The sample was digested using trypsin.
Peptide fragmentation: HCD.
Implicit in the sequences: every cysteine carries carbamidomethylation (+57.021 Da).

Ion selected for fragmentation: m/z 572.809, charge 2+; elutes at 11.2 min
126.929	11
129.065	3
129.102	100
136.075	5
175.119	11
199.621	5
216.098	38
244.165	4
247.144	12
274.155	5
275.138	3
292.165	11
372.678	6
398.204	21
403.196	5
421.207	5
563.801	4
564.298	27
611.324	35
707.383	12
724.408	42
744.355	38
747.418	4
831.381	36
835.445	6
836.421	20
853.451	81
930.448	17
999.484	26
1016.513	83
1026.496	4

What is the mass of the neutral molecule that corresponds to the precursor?
The value is 1143.603 Da, the product of (m/z − 1.00728) and 2.

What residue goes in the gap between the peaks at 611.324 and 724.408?
Gap: 113.084 | Match: leucine or isoleucine (L/I) | Residue mass: 113.084

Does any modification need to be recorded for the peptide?
No.

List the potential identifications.
KYELGRPPAN
Est. probability: 0.99

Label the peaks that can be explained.
136.075 [immonium Y], 274.155 [b2-H2O], 275.138 [b2-NH3], 292.165 [b2], 398.204 [y4], 403.196 [b3-H2O], 421.207 [b3], 563.801 [p-H2O^2], 564.298 [p-NH3^2], 611.324 [y6], 707.383 [y7-NH3], 724.408 [y7], 747.418 [b6], 835.445 [y8-H2O], 836.421 [y8-NH3], 853.451 [y8], 999.484 [y9-NH3], 1016.513 [y9]